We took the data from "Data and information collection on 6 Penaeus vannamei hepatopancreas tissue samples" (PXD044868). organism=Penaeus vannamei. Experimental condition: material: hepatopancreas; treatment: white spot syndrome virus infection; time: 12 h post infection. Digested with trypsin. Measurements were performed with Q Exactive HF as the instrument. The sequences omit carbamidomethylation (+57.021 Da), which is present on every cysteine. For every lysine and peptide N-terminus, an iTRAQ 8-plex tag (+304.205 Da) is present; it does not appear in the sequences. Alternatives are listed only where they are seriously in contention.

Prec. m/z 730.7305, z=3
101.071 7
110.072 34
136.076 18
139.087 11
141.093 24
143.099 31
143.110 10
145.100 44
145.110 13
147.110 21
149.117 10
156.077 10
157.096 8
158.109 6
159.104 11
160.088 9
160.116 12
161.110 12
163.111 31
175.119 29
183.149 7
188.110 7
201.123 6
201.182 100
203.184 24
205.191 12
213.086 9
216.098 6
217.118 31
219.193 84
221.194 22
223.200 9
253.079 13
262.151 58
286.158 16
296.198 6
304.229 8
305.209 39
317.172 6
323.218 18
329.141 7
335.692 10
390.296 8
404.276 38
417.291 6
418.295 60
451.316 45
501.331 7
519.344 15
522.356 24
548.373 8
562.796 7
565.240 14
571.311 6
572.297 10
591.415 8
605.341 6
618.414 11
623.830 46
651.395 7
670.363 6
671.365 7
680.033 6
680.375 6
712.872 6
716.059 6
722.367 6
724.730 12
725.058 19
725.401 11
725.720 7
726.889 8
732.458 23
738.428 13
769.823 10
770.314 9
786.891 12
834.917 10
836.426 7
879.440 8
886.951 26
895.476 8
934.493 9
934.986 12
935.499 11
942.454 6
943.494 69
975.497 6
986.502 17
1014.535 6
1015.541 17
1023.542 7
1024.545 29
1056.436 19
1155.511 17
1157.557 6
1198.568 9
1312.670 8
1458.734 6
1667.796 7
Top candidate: unknown
Neutral mass: 2189.170 Da